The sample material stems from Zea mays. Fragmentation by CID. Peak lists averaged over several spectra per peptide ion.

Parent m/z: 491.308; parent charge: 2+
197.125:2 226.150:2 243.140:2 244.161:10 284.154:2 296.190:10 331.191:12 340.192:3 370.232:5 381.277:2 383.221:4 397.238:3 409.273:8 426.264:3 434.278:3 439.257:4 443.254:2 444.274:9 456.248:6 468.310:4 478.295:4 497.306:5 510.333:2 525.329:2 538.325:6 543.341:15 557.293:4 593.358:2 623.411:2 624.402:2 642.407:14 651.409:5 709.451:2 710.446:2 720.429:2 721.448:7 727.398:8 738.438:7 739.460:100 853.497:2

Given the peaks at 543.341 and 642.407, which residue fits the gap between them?
The gap equals 99.066 and corresponds to valine (V), which has a residue mass of 99.068.

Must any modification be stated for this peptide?
No, nothing to report.

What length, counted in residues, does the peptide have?
It has 10 residues.

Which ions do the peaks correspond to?
| m/z | ion |
|---|---|
| 244.161 | y2 +PK |
| 331.191 | y3 +S |
| 444.274 | y4 +L |
| 543.341 | y5 +V |
| 642.407 | y6 +V |
| 739.460 | y7 +P |
| 370.232 | y7^2+ |
| 434.278 | y8^2+ +K |
| 243.140 | b3 +GGK |
| 340.192 | b4 +P |
| 439.257 | b5 +V |
| 538.325 | b6 +V |
| 651.409 | b7 +L |
| 738.438 | b8 +S |
| 226.150 | y2-18 |
| 426.264 | y4-18 |
| 525.329 | y5-18 |
| 624.402 | y6-18 |
| 721.448 | y7-18 |
| 720.429 | b8-18 |
| 510.333 | a6 |
| 623.411 | a7 |
| 710.446 | a8 |
| 197.125 | internal-PV |
| 296.190 | internal-PVV |
| 397.238 | internal-VLSP |
| 409.273 | internal-PVVL |
| 593.358 | internal-PVVLSP |

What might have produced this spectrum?
GGKPVVLSPK (confidence 99%)

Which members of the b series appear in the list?
b3, b4, b5, b6, b7 and b8.

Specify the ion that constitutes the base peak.
m/z 739.460 corresponds to y7, i.e. the last 7 residues (PVVLSPK), charge 1+.

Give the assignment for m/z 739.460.
That's y7 at m/z 739.460, in other words the last 7 residues (PVVLSPK), charge 1+.